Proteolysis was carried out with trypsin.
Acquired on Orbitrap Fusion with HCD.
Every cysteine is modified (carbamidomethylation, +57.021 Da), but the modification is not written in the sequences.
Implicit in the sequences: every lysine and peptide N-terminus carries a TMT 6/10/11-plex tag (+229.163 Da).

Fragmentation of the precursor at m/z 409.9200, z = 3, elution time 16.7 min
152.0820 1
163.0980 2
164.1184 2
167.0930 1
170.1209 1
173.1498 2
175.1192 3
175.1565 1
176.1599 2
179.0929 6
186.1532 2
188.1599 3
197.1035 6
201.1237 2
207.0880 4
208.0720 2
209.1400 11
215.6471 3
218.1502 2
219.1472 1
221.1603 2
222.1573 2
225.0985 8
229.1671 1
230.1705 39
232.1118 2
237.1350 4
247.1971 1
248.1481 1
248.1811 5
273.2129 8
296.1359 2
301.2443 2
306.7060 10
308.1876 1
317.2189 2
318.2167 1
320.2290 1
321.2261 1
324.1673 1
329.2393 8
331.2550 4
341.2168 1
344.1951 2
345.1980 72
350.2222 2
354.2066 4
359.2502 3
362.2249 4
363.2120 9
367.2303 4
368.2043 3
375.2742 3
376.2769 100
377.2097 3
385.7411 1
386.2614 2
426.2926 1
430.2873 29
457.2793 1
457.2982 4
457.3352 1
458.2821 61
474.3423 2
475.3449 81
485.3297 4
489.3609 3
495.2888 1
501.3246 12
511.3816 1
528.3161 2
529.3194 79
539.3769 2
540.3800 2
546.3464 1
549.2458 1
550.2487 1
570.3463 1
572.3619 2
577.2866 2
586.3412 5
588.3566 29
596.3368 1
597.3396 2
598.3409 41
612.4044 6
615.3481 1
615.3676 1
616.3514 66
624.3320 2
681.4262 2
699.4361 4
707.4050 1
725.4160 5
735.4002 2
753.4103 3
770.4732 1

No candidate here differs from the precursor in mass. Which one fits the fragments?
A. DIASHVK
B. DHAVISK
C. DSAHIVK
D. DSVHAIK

Final answer: A, DIASHVK.

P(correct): 99%
Fragment ions: 376.2769 y1; 475.3449 y2; 529.3194 b3; 345.1980 b1; 616.3514 b4; 458.2821 b2; 598.3409 b4-H2O; 230.1705 whole tag; 430.2873 a2; 588.3566 a4; 501.3246 a3; 209.1400 internal HV-CO; 306.7060 y3++; 225.0985 internal SH; 612.4044 y3; 197.1035 internal SH-CO; 725.4160 a5; 237.1350 internal HV; 207.0880 internal SH-H2O; 699.4361 y4; 359.2502 y1-NH3; 377.2097 b5++; 753.4103 b5; 368.2043 b5-H2O++; 350.2222 y4++; 296.1359 internal ASH; 735.4002 b5-H2O; 681.4262 y4-H2O; 324.1673 internal SHV; 770.4732 y5; 457.3352 y2-H2O; 385.7411 y5++; 341.2168 y4-H2O++